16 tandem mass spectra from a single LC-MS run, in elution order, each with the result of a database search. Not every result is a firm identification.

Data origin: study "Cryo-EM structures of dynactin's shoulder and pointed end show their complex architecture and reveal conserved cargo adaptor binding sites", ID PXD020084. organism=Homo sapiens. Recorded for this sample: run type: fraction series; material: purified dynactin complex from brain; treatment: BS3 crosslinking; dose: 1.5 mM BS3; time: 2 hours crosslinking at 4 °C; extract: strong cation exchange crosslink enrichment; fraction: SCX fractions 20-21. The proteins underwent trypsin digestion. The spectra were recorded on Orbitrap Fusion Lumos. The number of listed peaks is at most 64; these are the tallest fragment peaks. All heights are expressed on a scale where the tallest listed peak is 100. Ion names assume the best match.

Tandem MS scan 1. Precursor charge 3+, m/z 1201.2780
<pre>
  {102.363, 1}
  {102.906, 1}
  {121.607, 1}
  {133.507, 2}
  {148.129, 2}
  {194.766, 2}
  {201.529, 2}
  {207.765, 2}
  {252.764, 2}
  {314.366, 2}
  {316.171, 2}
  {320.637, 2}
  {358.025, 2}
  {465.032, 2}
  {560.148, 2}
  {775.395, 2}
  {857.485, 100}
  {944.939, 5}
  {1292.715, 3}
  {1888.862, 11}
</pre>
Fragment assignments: {"y16": 1888.862, "y16++": 944.939, "b16++": 857.485}
Peptide candidates:
1. HLKSLLEGSQRPQAAPEEASFPRDQEATHFPK [tentative, 60%]
2. none of these [tentative, 40%]

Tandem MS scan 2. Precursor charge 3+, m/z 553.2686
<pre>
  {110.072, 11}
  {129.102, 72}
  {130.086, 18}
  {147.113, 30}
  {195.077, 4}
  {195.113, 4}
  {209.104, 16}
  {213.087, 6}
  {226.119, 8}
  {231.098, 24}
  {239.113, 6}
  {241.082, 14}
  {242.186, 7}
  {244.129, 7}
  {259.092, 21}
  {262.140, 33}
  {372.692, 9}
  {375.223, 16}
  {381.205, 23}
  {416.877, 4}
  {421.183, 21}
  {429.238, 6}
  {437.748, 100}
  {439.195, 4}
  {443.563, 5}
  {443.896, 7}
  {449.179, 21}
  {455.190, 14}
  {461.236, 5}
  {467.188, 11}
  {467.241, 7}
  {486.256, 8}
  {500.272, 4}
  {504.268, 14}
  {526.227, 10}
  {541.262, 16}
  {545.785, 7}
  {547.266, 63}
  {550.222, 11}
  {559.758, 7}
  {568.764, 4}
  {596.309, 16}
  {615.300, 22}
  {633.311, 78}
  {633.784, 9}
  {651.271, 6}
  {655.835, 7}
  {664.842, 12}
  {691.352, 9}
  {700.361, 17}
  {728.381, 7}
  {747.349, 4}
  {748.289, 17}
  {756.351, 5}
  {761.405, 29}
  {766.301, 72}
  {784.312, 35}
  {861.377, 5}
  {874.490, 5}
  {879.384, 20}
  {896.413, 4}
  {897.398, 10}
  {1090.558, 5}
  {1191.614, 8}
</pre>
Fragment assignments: {"y1 +K": 147.113, "y2 +D": 262.140, "y3 +I": 375.223, "y4 +E": 504.268, "y5 +E": 633.311, "y6 +K": 761.405, "y6++": 381.205, "y7 +L": 874.490, "y7++": 437.748, "y9 +TD": 1090.558, "y9++": 545.785, "y10 +T": 1191.614, "y10++": 596.309, "y11++ +H": 664.842, "y11+++": 443.563, "y12++ +A": 700.361, "y12+++": 467.241, "b2 +EE": 259.092, "b4 +AH": 467.188, "b7 +TTD": 784.312, "b8 +L": 897.398, "b13++": 756.351, "y1-H2O": 129.102, "y1-NH3": 130.086, "y2-H2O": 244.129, "y4-H2O": 486.256, "y5-H2O": 615.300, "y6-NH3++": 372.692, "y7-NH3++": 429.238, "y11-H2O++": 655.835, "y12-H2O++": 691.352, "b2-H2O": 241.082, "b4-H2O": 449.179, "b5-H2O": 550.222, "b6-H2O": 651.271, "b7-H2O": 766.301, "b8-H2O": 879.384, "b10-H2O++": 568.764, "b11-NH3++": 633.784, "b13-H2O++": 747.349, "a2": 231.098, "a4": 439.195, "precursor-H2O+++": 547.266, "int AH": 209.104, "int HT": 239.113, "int LK": 242.186, "int HTTD": 455.190, "int LKEE": 500.272, "imm. H": 110.072, "y11+++ isotope": 443.896}
Peptide candidates:
1. EEAHTTDLKEEIDK [firm, 99%]
Matched intensity: 89% | Protein's organism: Homo sapiens

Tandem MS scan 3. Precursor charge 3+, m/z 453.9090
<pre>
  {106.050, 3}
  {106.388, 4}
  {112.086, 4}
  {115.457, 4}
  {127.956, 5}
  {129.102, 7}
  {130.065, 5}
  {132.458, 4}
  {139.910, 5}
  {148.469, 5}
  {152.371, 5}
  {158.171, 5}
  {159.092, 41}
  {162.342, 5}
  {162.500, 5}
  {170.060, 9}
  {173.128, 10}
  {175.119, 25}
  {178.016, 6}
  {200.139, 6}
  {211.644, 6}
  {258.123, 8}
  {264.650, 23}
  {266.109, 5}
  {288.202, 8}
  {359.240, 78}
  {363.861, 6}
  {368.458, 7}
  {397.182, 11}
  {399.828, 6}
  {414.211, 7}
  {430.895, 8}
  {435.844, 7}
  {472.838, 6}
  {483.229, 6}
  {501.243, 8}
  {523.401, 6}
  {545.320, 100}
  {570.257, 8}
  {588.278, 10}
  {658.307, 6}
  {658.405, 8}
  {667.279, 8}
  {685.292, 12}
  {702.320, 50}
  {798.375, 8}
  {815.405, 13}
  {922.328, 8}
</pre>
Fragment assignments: {"y1 +R": 175.119, "y2 +L": 288.202, "y3 +A": 359.240, "y4 +W": 545.320, "y5 +I": 658.405, "b4": 414.211, "b5 +S": 501.243, "b6 +S": 588.278, "b7 +N": 702.320, "b8 +I": 815.405, "y4-NH3++": 264.650, "b4-NH3": 397.182, "b5-H2O": 483.229, "b6-H2O": 570.257, "b7-NH3": 685.292, "b8-NH3": 798.375, "int WA": 258.123, "imm. R-NH3": 112.086, "imm. W": 159.092}
Peptide candidates:
1. KGNNSSNIWALR [firm, 99%]
Matched intensity: 71% | Protein's organism: Homo sapiens

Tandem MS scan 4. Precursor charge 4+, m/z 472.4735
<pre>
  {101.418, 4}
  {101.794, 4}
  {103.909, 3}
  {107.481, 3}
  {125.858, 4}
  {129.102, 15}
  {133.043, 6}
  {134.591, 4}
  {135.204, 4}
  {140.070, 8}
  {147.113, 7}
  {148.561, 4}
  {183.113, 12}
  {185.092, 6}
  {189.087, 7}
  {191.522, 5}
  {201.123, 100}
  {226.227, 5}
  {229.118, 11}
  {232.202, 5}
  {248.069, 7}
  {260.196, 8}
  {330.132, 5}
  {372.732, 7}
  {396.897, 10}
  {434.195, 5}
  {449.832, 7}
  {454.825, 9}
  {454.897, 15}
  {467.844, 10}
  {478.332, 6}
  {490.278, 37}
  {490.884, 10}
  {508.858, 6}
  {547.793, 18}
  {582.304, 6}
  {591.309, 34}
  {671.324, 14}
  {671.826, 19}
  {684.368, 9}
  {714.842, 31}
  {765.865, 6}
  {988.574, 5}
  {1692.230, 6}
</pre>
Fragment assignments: {"y1 +K": 147.113, "y4 +FC(cam)K": 582.304, "y7++ +IRQ": 490.278, "y8++ +D": 547.793, "y9++ +S": 591.309, "y10++ +C(cam)": 671.324, "y11++ +S": 714.842, "b2 +DL": 229.118, "y1-H2O": 129.102, "a2": 201.123, "int TS": 189.087, "int SC(cam)": 248.069, "imm. C(cam)": 133.043, "y10++ isotope": 671.826}
Peptide candidates:
1. DLETSC(cam)SDIRQFC(cam)KK [firm, 99%]
Matched intensity: 62% | Protein's organism: Homo sapiens

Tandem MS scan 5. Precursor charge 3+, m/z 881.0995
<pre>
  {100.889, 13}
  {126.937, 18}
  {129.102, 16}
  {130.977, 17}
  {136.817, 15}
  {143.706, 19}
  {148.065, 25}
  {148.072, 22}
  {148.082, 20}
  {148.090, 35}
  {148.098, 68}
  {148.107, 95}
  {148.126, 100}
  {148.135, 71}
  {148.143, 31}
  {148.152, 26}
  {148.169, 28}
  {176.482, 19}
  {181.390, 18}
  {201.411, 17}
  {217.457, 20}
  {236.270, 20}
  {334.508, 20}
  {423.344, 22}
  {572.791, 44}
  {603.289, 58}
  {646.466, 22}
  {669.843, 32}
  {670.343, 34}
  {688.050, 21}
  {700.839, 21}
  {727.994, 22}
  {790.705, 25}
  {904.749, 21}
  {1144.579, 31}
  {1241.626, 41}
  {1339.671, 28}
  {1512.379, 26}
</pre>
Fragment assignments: {"y10": 1144.579, "y10++": 572.791, "y11 +P": 1241.626, "y12++ +P": 669.843, "b5": 603.289, "b12++": 700.839, "y12++ isotope": 670.343}
Peptide candidates:
1. RSFPDPVTDC(cam)KPPPPAQEFQTAR [tentative, 60%]
2. none of these [tentative, 40%]

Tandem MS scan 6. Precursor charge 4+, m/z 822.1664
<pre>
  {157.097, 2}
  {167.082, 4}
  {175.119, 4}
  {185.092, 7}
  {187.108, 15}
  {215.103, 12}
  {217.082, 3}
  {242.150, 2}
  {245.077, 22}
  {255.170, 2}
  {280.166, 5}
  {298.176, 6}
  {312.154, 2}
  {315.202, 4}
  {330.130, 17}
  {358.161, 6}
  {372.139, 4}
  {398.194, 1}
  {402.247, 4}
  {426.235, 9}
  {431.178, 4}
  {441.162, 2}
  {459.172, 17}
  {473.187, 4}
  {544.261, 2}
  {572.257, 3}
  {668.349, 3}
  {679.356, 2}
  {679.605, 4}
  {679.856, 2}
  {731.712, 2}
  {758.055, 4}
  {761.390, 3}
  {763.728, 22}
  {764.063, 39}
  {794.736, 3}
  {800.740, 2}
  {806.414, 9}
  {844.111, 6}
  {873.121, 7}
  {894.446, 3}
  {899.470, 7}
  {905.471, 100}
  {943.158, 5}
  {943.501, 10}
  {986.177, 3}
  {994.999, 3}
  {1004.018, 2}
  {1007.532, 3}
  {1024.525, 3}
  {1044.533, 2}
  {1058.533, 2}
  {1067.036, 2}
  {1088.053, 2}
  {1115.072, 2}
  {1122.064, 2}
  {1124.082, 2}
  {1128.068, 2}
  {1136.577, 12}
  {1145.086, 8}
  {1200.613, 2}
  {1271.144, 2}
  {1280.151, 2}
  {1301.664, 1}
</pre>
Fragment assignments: {"y1 +R": 175.119, "y3 +IN": 402.247, "y5 +HE": 668.349, "y7 +PE": 894.446, "y8 +L": 1007.532, "y13++": 761.390, "y21++": 1145.086, "y21+++": 763.728, "y22+++ +Q": 806.414, "y23+++ +L": 844.111, "y24+++ +S": 873.121, "y25+++ +P": 905.471, "y26+++ +L": 943.158, "y27+++ +E": 986.177, "y28+++ +D": 1024.525, "b2 +DV": 215.103, "b3 +D": 330.130, "b4 +E": 459.172, "b5 +L": 572.257, "y18-NH3++": 994.999, "y19-NH3++": 1044.533, "y20-NH3++": 1088.053, "y21-NH3++": 1136.577, "y22-NH3++": 1200.613, "b4-H2O": 441.162, "a2": 187.108, "a4": 431.178, "a5": 544.261, "int VG": 157.097, "int PS-H2O": 167.082, "int PS": 185.092, "int DE-CO": 217.082, "int LQ": 242.150, "int DE": 245.077, "int LPS-H2O": 280.166, "int LPS": 298.176, "int DEL": 358.161, "int PSLQ": 426.235, "y21+++ isotope": 764.063, "y26+++ isotope": 943.501}
Peptide candidates:
1. DVDELPSLQPSVGSPSRPSSSRLPEHEINR [good, 90%]
Matched intensity: 87% | Protein's organism: Homo sapiens

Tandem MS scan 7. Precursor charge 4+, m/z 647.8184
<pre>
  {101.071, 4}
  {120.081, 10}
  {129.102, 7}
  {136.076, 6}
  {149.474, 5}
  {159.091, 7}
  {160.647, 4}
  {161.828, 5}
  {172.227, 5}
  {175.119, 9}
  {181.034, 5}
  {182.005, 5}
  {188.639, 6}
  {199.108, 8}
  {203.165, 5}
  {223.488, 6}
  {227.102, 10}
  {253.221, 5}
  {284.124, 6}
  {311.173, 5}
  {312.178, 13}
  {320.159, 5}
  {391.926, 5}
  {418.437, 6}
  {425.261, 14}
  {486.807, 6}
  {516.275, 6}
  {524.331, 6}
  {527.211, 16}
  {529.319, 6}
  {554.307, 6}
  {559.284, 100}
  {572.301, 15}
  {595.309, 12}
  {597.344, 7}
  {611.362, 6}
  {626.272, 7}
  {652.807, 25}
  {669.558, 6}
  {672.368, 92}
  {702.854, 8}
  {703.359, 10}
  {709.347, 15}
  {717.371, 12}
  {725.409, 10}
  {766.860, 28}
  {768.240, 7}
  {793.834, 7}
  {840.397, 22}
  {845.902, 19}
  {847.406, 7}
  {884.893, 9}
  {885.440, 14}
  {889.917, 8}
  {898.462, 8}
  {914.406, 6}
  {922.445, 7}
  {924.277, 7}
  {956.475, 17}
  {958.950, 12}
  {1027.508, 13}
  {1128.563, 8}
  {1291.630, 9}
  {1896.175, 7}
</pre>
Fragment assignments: {"y1 +R": 175.119, "y2 +H": 312.178, "y3 +I": 425.261, "y4 +V": 524.331, "y5 +S": 611.362, "y6 +N": 725.409, "y7 +C(cam)": 885.440, "y8 +A": 956.475, "y9 +A": 1027.508, "y10 +T": 1128.563, "y11 +Y": 1291.630, "y15++": 845.902, "y17++ +PE": 958.950, "b5": 559.284, "b6 +L": 672.368, "b8 +PE": 898.462, "b2-NH3++": 120.081, "int PE-CO": 199.108, "int PE": 227.102, "int PEG": 284.124, "int PEGQD": 527.211, "imm. Q": 101.071, "imm. Y": 136.076}
Peptide candidates:
1. RVSTDLPEGQDVYTAAC(cam)NSVIHR [firm, 99%]
Matched intensity: 54% | Protein's organism: Homo sapiens

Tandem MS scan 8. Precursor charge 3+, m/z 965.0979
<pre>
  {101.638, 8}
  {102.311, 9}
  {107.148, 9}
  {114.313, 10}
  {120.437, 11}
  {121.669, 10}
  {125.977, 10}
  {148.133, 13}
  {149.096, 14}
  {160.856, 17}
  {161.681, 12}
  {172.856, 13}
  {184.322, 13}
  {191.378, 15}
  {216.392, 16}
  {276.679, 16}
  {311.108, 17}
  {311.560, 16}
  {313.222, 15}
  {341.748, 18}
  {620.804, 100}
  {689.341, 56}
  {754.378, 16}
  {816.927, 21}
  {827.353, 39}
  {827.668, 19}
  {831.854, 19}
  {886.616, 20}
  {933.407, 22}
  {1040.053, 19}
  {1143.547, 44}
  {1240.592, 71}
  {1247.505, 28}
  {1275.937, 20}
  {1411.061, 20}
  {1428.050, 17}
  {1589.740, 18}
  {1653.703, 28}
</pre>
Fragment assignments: {"y10": 1240.592, "y10++": 620.804, "b14": 1653.703, "b14++": 827.353}
Peptide candidates:
1. (pyro)-QNFKGFDDNNDDFLTMAEC(cam)QFIIK [tentative, 60%]
2. none of these [tentative, 40%]

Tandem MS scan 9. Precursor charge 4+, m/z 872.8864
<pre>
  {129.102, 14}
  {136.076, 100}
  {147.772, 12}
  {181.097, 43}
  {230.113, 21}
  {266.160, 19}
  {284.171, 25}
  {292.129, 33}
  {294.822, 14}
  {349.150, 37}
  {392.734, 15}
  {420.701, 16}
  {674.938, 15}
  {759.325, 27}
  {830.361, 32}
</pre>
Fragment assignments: {"y2 +HK": 284.171, "y7": 759.325, "y8 +A": 830.361, "b2 +YQ": 292.129, "b3 +G": 349.150, "y1-H2O": 129.102, "y2-H2O": 266.160, "int TQ": 230.113, "imm. Y": 136.076}
Peptide candidates:
1. YQGVTQGFYTIHSC(cam)FGGHNEDFIASGSEDHK [tentative, 60%]
2. none of these [tentative, 40%]

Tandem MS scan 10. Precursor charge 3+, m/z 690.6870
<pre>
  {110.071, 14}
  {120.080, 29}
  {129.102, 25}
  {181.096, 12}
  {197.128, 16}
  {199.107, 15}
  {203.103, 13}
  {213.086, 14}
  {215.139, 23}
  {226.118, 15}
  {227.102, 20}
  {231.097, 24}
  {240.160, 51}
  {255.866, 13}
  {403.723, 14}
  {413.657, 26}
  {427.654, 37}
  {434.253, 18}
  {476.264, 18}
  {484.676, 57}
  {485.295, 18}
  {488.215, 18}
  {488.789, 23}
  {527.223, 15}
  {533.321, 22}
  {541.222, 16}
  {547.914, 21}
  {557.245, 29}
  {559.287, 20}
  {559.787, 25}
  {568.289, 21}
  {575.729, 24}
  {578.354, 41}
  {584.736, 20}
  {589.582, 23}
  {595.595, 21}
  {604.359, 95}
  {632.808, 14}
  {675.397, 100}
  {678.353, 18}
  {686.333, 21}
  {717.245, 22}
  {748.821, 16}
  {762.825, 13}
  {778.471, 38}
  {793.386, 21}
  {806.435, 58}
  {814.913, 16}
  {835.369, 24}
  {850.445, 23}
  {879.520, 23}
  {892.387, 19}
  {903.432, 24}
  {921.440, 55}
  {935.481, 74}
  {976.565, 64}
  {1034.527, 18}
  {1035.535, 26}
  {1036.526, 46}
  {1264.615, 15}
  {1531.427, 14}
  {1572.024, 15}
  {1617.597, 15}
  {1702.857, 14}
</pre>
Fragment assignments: {"y3 +MRK": 434.253, "y4 +V": 533.321, "y5 +A": 604.359, "y6 +A": 675.397, "y7 +M": 806.435, "y7++": 403.723, "y8 +E": 935.481, "y9 +T": 1036.526, "y14++": 814.913, "b6": 678.353, "b7 +D": 793.386, "b8 +Q": 921.440, "b9 +I": 1034.527, "b10++ +T": 568.289, "b11 +E": 1264.615, "b11++": 632.808, "y1-H2O": 129.102, "b8-H2O": 903.432, "b10-H2O++": 559.287, "a2": 215.139, "int TE-CO": 203.103, "int TE-H2O": 213.086, "int TE": 231.097, "imm. H": 110.071, "b10-H2O++ isotope": 559.787}
Peptide candidates:
1. ELQAHVDQITEMAAVMRK [firm, 99%]
Matched intensity: 46% | Protein's organism: Homo sapiens

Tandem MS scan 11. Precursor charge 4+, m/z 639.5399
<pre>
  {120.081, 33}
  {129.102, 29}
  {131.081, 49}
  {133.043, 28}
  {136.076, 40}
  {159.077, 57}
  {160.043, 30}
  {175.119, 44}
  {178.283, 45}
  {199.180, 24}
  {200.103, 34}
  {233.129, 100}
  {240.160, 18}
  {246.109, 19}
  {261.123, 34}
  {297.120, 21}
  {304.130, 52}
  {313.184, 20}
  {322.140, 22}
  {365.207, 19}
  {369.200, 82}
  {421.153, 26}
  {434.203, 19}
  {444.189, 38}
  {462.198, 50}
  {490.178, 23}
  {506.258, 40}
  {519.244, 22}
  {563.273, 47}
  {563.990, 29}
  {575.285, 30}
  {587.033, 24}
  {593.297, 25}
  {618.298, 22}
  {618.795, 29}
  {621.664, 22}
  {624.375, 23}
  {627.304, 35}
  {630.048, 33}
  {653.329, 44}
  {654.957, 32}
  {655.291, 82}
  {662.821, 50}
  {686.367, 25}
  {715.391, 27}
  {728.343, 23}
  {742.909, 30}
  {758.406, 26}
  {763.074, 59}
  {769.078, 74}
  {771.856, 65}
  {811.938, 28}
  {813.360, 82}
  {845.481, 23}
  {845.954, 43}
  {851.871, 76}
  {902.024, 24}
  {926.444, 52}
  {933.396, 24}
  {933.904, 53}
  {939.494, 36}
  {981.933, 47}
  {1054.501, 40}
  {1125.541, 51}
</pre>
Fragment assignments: {"y1 +R": 175.119, "y3 +GH": 369.200, "y4 +H": 506.258, "y5 +F": 653.329, "y6 +C(cam)": 813.360, "y7 +L": 926.444, "y8 +Q": 1054.501, "y9 +A": 1125.541, "y9++": 563.273, "y10++ +Q": 627.304, "y11++ +A": 662.821, "y12++ +M": 728.343, "y13++ +S": 771.856, "y14++ +C(cam)": 851.871, "y15++ +Y": 933.396, "y8-NH3++": 519.244, "y10-NH3++": 618.795, "int ASS": 246.109, "int SSF-H2O": 304.130, "int SSF": 322.140, "imm. F": 120.081, "imm. C(cam)": 133.043, "imm. Y": 136.076}
Peptide candidates:
1. AASSFIP(ox)YC(cam)SMAQAQLC(cam)FHGHR [good, 90%]
2. AASSFIPYC(cam)SM(ox)AQAQLC(cam)FHGHR [speculative, 10%]
These differ only in where the modification sits.
Matched intensity: 41% | Protein's organism: Homo sapiens

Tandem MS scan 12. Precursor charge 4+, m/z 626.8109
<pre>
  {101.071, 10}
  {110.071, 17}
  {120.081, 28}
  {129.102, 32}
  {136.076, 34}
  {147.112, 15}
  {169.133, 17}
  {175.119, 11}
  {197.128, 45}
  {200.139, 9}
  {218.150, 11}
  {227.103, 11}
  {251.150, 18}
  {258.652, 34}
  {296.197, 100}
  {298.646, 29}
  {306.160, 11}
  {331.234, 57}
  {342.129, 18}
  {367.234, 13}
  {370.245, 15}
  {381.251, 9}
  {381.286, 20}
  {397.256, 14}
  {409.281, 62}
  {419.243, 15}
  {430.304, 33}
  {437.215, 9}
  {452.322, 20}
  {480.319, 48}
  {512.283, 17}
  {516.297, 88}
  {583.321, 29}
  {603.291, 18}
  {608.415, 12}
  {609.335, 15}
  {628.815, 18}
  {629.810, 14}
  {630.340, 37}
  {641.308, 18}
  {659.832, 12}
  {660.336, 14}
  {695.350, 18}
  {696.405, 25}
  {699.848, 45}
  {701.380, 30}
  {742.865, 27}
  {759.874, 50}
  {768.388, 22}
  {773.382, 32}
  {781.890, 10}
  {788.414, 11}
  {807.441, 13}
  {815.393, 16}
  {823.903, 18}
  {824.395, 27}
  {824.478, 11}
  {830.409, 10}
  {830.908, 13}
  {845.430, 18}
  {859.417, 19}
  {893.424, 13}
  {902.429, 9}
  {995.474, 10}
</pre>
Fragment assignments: {"y1 +R": 175.119, "y2 +M": 306.160, "y3 +L": 419.243, "y4 +P": 516.297, "y4++": 258.652, "y5 +N": 630.340, "y6 +A": 701.380, "y7 +S": 788.414, "y8 +G": 845.430, "b4": 370.245, "b13++": 699.848, "b14++ +F": 773.382, "b15++ +N": 830.409, "b17++ +GS": 902.429, "b17-H2O++": 893.424, "imm. F": 120.081, "b15++ isotope": 830.908}
Peptide candidates:
1. GLKAELDDLRGDDFNGSANPLMR [firm, 99%]
Matched intensity: 28% | Protein's organism: Homo sapiens

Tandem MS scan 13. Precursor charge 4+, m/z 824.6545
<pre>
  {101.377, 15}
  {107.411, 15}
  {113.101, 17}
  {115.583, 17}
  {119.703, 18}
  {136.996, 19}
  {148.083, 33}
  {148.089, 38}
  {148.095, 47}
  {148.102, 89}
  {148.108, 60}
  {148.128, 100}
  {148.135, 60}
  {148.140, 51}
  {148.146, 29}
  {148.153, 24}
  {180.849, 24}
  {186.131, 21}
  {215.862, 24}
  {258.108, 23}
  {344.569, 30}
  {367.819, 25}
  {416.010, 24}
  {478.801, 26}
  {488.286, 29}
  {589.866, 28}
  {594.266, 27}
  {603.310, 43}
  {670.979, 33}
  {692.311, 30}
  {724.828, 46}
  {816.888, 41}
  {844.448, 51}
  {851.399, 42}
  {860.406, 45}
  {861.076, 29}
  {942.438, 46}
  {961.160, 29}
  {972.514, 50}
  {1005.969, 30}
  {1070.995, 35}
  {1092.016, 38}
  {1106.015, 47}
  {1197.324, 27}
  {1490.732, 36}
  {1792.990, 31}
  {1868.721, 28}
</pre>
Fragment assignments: {"y4": 488.286, "y5 +D": 603.310, "y7 +QL": 844.448, "y8 +Q": 972.514, "b12++": 724.828, "b14++ +IA": 816.888, "b15++ +S": 860.406, "b17++ +YQ": 1005.969, "b17+++": 670.979, "b19++ +EA": 1106.015, "b15-H2O++": 851.399}
Peptide candidates:
1. (pyro)-QRSELEDRHQADIASYQEAIQQLDAELR [good, 90%]
Matched intensity: 27% | Protein's organism: Homo sapiens

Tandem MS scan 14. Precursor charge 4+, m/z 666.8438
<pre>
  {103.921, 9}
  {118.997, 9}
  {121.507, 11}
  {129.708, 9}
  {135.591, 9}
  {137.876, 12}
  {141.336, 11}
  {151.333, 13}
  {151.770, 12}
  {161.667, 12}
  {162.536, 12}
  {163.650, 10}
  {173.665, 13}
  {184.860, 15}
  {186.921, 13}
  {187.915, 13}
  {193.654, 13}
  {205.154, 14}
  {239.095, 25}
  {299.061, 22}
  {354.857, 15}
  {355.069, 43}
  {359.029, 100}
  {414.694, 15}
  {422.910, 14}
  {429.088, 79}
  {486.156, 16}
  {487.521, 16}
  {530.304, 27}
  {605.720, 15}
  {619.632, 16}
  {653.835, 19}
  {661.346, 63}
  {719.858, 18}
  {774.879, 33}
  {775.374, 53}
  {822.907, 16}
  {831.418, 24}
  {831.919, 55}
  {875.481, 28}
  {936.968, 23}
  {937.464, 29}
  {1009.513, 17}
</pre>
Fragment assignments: {"y4": 530.304, "y5 +M": 661.346, "y7 +TL": 875.481, "b13++": 774.879, "b14++ +I": 831.418, "b14-NH3++": 822.907, "b16-H2O++": 936.968, "b16-NH3++": 937.464, "b13++ isotope": 775.374}
Peptide candidates:
1. GNLEEENRHLLDQIQTLMLQNR [tentative, 60%]
2. none of these [tentative, 40%]

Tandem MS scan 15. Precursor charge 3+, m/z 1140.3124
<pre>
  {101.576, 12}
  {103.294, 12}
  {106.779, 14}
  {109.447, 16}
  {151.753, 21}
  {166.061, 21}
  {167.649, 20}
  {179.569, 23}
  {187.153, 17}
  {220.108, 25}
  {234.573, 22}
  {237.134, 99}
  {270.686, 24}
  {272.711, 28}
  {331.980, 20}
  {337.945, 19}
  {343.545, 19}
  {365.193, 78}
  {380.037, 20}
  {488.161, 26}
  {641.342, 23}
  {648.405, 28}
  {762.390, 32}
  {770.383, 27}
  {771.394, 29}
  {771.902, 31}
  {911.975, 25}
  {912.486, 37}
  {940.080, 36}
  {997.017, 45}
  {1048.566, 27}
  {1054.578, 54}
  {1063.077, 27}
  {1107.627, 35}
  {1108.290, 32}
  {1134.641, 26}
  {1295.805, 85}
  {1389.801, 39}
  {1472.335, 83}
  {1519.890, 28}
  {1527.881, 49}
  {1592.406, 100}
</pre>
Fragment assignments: {"y11": 1295.805, "y11++": 648.405, "y24++": 1389.801, "y26++ +LY": 1527.881, "b2 +VH": 237.134, "b3 +Q": 365.193, "b5 +LY": 641.342, "b6 +E": 770.383, "b12++": 771.394, "b15++ +PIA": 911.975, "b12-H2O++": 762.390, "b17-H2O++": 997.017, "precursor-NH3+++": 1134.641, "b12++ isotope": 771.902}
Peptide candidates:
1. VHQLYETIQRWSPIASTLPELVQRLVTIK [good, 90%]
Matched intensity: 43% | Protein's organism: Homo sapiens

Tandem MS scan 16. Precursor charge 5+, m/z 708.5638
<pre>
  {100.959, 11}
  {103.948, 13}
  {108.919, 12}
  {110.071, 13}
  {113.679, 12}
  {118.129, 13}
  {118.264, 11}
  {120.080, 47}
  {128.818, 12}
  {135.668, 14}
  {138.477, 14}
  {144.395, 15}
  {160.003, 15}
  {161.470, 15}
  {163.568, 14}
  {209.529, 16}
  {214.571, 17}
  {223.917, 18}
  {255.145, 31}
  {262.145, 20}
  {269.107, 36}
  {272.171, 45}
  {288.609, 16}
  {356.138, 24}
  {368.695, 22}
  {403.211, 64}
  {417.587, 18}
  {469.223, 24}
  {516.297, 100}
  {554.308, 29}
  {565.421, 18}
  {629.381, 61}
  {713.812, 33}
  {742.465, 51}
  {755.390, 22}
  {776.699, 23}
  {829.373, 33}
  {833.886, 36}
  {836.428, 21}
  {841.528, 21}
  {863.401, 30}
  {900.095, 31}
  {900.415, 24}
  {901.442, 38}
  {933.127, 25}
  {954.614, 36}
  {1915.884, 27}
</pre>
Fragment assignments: {"y2 +PR": 272.171, "y3 +M": 403.211, "y4 +L": 516.297, "y5 +L": 629.381, "y6 +L": 742.465, "y7 +V": 841.528, "y8 +L": 954.614, "y22+++": 836.428, "b2 +HM": 269.107, "b3 +S": 356.138, "b4 +L": 469.223, "b22+++": 829.373, "b24+++ +VL": 900.095, "y2-NH3": 255.145, "b7-H2O++": 368.695, "imm. H": 110.071, "imm. F": 120.080}
Peptide candidates:
1. HMSLLTAFMPDSFLRPGGDHDC(cam)VLVLLLMPR [good, 90%]
Matched intensity: 53% | Protein's organism: Homo sapiens